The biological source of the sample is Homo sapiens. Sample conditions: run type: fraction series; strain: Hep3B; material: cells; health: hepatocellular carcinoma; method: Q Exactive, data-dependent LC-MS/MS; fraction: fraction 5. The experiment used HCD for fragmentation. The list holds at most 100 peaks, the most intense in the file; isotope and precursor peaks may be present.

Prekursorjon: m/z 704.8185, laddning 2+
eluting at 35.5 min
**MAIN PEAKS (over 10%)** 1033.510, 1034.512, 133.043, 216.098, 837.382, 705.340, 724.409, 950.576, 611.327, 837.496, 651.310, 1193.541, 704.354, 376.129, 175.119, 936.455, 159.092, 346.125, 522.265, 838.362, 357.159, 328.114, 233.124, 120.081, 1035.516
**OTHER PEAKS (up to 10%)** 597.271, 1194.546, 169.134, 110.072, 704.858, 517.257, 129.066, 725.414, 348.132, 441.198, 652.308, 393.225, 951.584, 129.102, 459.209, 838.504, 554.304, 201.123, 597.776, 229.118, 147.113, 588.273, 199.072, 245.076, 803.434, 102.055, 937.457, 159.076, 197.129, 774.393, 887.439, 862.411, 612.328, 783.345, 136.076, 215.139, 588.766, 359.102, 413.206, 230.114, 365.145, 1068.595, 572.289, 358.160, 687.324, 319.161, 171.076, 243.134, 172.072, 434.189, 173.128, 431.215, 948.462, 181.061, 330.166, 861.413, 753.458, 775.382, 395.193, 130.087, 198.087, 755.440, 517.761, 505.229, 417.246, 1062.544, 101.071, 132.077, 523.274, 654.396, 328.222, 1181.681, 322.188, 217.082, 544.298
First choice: TNC(cam)PVWEEAFR
Match confidence: 99%
Competing matches: n/a
Elemental formula: C62H89N17O19S | Backbone bonds with an ion: 9 of 10 | Residues the ladder does not order: T1-N2
Assigned peaks:
m/z 102.06: imm. E
m/z 120.08: imm. F
m/z 133.04: imm. C(cam)
m/z 159.09: imm. W
m/z 169.13: internal PV-CO
m/z 175.12: y1
m/z 197.13: internal PV
m/z 198.09: b2-H2O
m/z 199.07: b2-NH3
m/z 216.10: b2
m/z 322.19: y2
m/z 348.13: a3
m/z 357.16: internal C(cam)PV
m/z 358.16: internal C(cam)PV iso1
m/z 359.10: b3-NH3
m/z 376.13: b3
m/z 393.23: y3
m/z 517.26: y8 2+
m/z 517.76: y8 2+ iso1
m/z 522.27: y4
m/z 523.27: y4 iso1
m/z 588.27: y9-H2O 2+
m/z 588.77: y9-NH3 2+
m/z 597.27: y9 2+
m/z 597.78: y9 2+ iso1
m/z 651.31: y5
m/z 652.31: y5 iso1
m/z 837.38: y6
m/z 936.46: y7
m/z 937.46: y7 iso1
m/z 1033.51: y8
m/z 1034.51: y8 iso1
m/z 1035.52: y8 iso2
m/z 1193.54: y9
m/z 1194.55: y9 iso1
Likely co-fragmented peptide: EDTLLLIGHLER (2+), giving b2 245.08, b3 346.13, y3 417.25, b4 459.21, y4 554.30, b5 572.29, y5 611.33, y6 724.41, y7 837.50, y8 950.58